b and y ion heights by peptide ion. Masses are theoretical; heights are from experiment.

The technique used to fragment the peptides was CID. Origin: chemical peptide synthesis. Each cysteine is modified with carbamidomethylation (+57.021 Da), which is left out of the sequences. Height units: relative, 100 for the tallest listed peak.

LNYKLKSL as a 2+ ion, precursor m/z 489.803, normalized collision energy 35
219.134 15 y2
228.134 15 b2
230.660 4 y4 2+
260.150 6 b4 2+
347.229 10 y3
376.239 18 y6 2+
380.739 7 b6 2+
391.198 9 b3
424.255 100 b7 2+
433.261 92 y7 2+
460.313 19 y4
519.293 8 b4
588.408 13 y5
632.377 10 b5
751.471 36 y6
760.472 27 b6
847.504 10 b7
865.514 28 y7

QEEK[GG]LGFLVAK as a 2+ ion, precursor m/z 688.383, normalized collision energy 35
218.150 20 y2
258.108 4 b2
317.218 17 y3
317.700 3 y6 2+
371.690 4 b5 2+
387.151 3 b3
430.302 30 y4
495.311 19 y8 2+
530.277 1 b8 2+
559.832 22 y9 2+
577.371 16 y5
615.330 7 b10 2+
624.353 5 y10 2+
629.289 3 b4
634.392 100 y6
742.373 7 b5
747.476 50 y7
799.394 1 b6
946.463 3 b7
989.614 6 y8
1059.547 3 b8
1118.657 8 y9
1158.615 7 b9
1229.652 5 b10

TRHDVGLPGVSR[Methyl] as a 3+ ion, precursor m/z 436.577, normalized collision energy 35
255.625 3 b4 2+
265.158 83 y5 2+
276.167 2 y2
305.159 6 b5 2+
321.700 2 y6 2+
333.670 9 b6 2+
375.235 4 y3
390.212 100 b7 2+
399.745 1 y8 2+
432.257 7 y4
467.249 2 b9 2+
510.242 3 b4
516.783 2 b10 2+
525.788 1 y10 2+
529.309 62 y5
603.839 4 y11 2+
609.310 1 b5
666.332 6 b6
699.415 4 y7
779.416 31 b7

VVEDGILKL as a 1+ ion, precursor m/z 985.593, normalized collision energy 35
328.187 5 b3
373.281 13 y3
443.214 9 b4
486.365 11 y4
500.235 22 b5
543.386 100 y5
613.319 89 b6
658.413 51 y6
726.403 86 b7
787.456 32 y7
854.498 74 b8
886.524 4 y8

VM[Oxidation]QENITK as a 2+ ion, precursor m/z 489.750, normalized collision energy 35
147.113 2 y1
247.111 15 b2
248.160 13 y2
361.245 4 y3
366.698 1 y6 2+
375.170 4 b3
440.216 49 y7 2+
475.287 9 y4
504.212 3 b4
604.330 14 y5
618.255 2 b5
731.339 9 b6
732.389 100 y6
832.387 5 b7
879.424 5 y7

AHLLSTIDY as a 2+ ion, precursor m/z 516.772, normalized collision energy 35
182.081 31 y1
261.655 5 b5 2+
297.108 75 y2
322.187 3 b3
368.721 3 b7 2+
410.192 6 y3
426.235 25 b8 2+
435.271 14 b4
522.303 3 b5
598.272 10 y5
623.351 8 b6
711.356 2 y6
736.435 87 b7
851.462 100 b8

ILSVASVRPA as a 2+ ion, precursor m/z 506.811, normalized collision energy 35
187.108 24 y2
227.175 25 b2
265.158 7 y5 2+
300.677 3 y6 2+
314.207 7 b3
343.209 30 y3
350.211 4 y7 2+
393.727 8 y8 2+
413.276 43 b4
442.277 20 y4
450.269 8 y9 2+
462.287 9 b9 2+
484.313 22 b5
529.309 39 y5
571.345 4 b6
600.346 100 y6
670.413 10 b7
699.415 11 y7
786.447 84 y8
826.515 52 b8
899.531 1 y9

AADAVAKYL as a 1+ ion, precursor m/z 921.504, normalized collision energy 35
329.146 6 b4
423.260 6 y3
428.214 15 b5
494.297 8 y4
499.251 20 b6
593.366 1 y5
627.346 11 b7
664.403 8 y6
779.430 2 y7
790.409 100 b8

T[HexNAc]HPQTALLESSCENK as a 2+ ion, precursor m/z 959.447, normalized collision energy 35
442.193 2 b2
550.229 3 y4
637.261 2 y5
667.305 1 b4
724.293 11 y6
738.854 30 y13 2+
807.383 1 y14 2+
839.389 4 b6
853.336 8 y7
966.420 5 y8
1065.557 2 b8
1079.504 10 y9
1150.541 5 y10
1194.600 4 b9
1251.589 7 y11
1476.700 100 y13
1657.737 2 b13

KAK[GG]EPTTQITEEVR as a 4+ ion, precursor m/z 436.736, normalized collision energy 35
175.119 5 y1
200.139 1 b2
257.145 2 b6 3+
266.640 4 y4 2+
274.187 7 y2
286.164 11 b4 2+
317.164 18 y5 2+
333.514 5 b8 3+
334.690 2 b5 2+
371.208 8 b9 3+
373.706 4 y6 2+
385.214 2 b6 2+
403.230 25 y3
404.891 100 b10 3+
442.277 5 b3
447.905 3 b11 3+
488.259 1 y8 2+
490.919 15 b12 3+
499.767 52 b8 2+
515.602 3 y12 3+
523.942 3 b13 3+
532.273 65 y4
538.783 4 y9 2+
556.309 54 b9 2+
571.320 9 b4
587.309 6 y10 2+
606.833 7 b10 2+
633.320 23 y5
671.354 7 b11 2+
735.875 1 b12 2+